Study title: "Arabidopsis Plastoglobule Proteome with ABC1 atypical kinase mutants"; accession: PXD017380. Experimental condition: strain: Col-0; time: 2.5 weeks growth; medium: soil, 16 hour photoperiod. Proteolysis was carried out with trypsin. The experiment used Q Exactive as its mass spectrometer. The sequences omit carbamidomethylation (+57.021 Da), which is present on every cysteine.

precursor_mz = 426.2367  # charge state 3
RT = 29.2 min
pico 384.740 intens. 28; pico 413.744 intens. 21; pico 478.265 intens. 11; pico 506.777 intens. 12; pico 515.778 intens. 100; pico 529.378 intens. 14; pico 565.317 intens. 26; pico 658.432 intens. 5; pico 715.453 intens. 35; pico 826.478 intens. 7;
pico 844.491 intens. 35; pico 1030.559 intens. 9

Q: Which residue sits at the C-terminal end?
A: Arginine (R)

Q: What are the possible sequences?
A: FVGEEGEKLLR (confident, 99%)

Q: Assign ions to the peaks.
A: 413.744 y7-18^2 | 478.265 y8-18^2 | 506.777 y9-18^2 | 515.778 y9^2 | 529.378 y4 | 565.317 y10^2 | 658.432 y5 | 715.453 y6 | 826.478 y7-18 | 844.491 y7 | 1030.559 y9